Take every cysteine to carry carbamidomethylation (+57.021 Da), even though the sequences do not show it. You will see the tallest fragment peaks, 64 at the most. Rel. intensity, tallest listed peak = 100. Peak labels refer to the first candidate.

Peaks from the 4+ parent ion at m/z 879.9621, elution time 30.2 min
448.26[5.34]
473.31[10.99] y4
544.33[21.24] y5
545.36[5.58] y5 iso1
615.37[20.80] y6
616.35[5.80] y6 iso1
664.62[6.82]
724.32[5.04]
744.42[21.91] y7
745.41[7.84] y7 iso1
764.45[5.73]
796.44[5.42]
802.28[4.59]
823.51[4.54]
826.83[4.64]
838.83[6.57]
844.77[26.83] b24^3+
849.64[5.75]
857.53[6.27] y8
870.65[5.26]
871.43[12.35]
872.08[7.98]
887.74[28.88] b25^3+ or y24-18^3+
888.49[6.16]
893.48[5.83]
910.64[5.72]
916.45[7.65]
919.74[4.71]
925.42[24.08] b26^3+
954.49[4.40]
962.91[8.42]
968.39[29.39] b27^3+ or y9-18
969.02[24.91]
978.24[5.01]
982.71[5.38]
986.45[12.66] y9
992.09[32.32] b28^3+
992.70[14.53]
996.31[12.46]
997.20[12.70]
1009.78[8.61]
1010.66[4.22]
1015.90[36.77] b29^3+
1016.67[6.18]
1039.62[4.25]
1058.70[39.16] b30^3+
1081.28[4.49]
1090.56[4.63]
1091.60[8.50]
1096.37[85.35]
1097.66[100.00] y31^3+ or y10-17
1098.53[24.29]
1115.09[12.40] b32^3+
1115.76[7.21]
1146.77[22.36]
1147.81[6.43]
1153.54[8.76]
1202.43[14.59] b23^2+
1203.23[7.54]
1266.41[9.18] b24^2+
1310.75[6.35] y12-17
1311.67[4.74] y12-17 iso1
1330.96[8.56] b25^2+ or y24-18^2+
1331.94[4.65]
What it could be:
1. LNPDAGLSATPKDITENPKNLNVQELEAAQLGR: 0.90
Molecular formula: C150H250N44O53 | Calculated monoisotopic mass: 3515.8220 Da | Observed mass: 3515.819 Da | Order not shown by the fragments: L1-V23, L31-G32

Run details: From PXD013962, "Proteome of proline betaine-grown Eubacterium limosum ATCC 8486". Source organism: Eubacterium limosum. Sample details: strain: ATCC 8486; material: cells; medium: defined medium with 50 mM proline betaine; treatment: growth substrate proline betaine. Protease used: trypsin. Which instrument? Orbitrap Fusion. Fragment masses are of low resolution, good to about 0.5 m/z.